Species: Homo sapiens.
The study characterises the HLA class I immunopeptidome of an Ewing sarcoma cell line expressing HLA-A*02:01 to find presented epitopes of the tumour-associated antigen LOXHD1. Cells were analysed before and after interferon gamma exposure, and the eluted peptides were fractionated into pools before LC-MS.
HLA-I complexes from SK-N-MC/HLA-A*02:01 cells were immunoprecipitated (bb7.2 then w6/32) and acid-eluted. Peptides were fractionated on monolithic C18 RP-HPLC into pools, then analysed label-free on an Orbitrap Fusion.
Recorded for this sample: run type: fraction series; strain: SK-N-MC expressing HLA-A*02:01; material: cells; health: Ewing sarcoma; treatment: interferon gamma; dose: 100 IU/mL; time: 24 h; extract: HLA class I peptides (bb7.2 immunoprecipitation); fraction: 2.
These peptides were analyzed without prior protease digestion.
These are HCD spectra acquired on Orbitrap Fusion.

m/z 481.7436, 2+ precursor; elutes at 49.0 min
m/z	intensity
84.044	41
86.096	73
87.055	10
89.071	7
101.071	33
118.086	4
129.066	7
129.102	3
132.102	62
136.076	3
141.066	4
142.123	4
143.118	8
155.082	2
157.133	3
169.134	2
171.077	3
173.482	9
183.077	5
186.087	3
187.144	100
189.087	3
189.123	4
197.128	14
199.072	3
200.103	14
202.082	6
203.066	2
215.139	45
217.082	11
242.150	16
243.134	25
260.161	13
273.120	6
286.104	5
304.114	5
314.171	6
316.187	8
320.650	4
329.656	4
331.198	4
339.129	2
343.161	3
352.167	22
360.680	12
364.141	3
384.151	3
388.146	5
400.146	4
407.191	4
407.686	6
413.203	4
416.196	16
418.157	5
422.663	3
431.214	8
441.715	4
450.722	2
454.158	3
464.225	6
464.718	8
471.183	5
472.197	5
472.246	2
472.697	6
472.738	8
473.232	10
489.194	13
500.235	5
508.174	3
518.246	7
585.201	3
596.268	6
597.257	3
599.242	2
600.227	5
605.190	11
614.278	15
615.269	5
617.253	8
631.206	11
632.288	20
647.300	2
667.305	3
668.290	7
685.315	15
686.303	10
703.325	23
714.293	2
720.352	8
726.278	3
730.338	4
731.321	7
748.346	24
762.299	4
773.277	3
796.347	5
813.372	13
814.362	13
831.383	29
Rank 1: TLTDSNAQL
Probability: 99%
Runners-up: n/a
Modified residues: none; Elemental formula: C39H67N11O17; Error: +1.0 ppm; Share of listed intensity explained: 71%; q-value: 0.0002; Protein match: Centromere protein K (CENPK, Q9BS16); Species: Homo sapiens; Observed mass: 961.473 Da
Peak identities: 132.102 (y1+); 260.161 (y2+); 331.198 (y3+); 647.300 (y6+); 748.346 (y7+); 215.139 (b2+); 316.187 (b3+); 431.214 (b4+); 518.246 (b5+); 632.288 (b6+); 703.325 (b7+); 831.383 (b8+); 242.150 (y2-H2O+); 243.134 (y2-NH3+); 314.171 (y3-NH3+); 730.338 (y7-H2O+); 731.321 (y7-NH3+); 197.128 (b2-H2O+); 413.203 (b4-H2O+); 500.235 (b5-H2O+); 614.278 (b6-H2O+); 685.315 (b7-H2O+); 686.303 (b7-NH3+); 813.372 (b8-H2O+); 814.362 (b8-NH3+); 187.144 (a2+); 472.738 (p-H2O++); 473.232 (p-NH3++); 186.087 (internal-NA); 189.087 (internal-TD-CO); 199.072 (internal-TD-H2O); 200.103 (internal-AQ); 202.082 (internal-SN); 203.066 (internal-DS); 217.082 (internal-TD); 273.120 (internal-SNA); 286.104 (internal-TDS-H2O); 304.114 (internal-TDS); 388.146 (internal-DSNA); 418.157 (internal-TDSN); 84.044 (imm Q-NH3); 86.096 (imm L/I); 87.055 (imm N); 101.071 (imm Q)